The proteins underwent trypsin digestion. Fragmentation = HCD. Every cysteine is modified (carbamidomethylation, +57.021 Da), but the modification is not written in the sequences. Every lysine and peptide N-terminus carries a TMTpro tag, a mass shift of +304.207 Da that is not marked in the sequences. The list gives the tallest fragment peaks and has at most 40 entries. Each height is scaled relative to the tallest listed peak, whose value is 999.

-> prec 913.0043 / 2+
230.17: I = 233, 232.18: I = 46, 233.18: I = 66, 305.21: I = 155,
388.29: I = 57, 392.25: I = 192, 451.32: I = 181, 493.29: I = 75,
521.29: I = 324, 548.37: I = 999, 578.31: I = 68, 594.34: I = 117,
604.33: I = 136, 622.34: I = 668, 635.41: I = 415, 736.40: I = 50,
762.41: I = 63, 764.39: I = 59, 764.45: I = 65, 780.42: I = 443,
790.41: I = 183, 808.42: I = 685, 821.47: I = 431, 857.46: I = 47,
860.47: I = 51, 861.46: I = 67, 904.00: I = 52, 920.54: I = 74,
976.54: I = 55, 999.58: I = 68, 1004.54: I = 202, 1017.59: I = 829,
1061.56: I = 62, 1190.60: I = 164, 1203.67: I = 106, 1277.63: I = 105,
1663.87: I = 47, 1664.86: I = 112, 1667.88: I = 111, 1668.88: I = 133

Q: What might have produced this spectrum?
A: SETWPVGESPK [99%]

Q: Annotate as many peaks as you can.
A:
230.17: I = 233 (unknown), 232.18: I = 46 (unknown), 233.18: I = 66 (unknown), 305.21: I = 155 (intact tag),
388.29: I = 57 (unknown), 392.25: I = 192 (b1), 451.32: I = 181 (y1), 493.29: I = 75 (a2),
521.29: I = 324 (b2), 548.37: I = 999 (y2), 578.31: I = 68 (unknown), 594.34: I = 117 (a3),
604.33: I = 136 (b3-18), 622.34: I = 668 (b3), 635.41: I = 415 (y3), 736.40: I = 50 (unknown),
762.41: I = 63 (unknown), 764.39: I = 59 (unknown), 764.45: I = 65 (y4), 780.42: I = 443 (a4),
790.41: I = 183 (b4-18), 808.42: I = 685 (b4), 821.47: I = 431 (y5), 857.46: I = 47 (unknown),
860.47: I = 51 (unknown), 861.46: I = 67 (unknown), 904.00: I = 52 (precursor-18^2), 920.54: I = 74 (y6),
976.54: I = 55 (a6), 999.58: I = 68 (y7-18), 1004.54: I = 202 (b6), 1017.59: I = 829 (y7),
1061.56: I = 62 (b7), 1190.60: I = 164 (b8), 1203.67: I = 106 (y8), 1277.63: I = 105 (b9),
1663.87: I = 47 (unknown), 1664.86: I = 112 (unknown), 1667.88: I = 111 (unknown), 1668.88: I = 133 (unknown)

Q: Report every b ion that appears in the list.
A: b1, b2, b3, b4, b6, b7, b8 and b9.

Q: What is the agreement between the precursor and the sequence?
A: We calculate m/z 913.0030, so the error is +1.4 ppm.

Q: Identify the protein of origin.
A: Polymerase acidic protein (PA, A0A648AXY5, Influenza A), residues 616 to 626.

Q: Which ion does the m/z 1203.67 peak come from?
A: Assignment for m/z 1203.67: y8, i.e. the last 8 residues (WPVGESPK), charge 1+.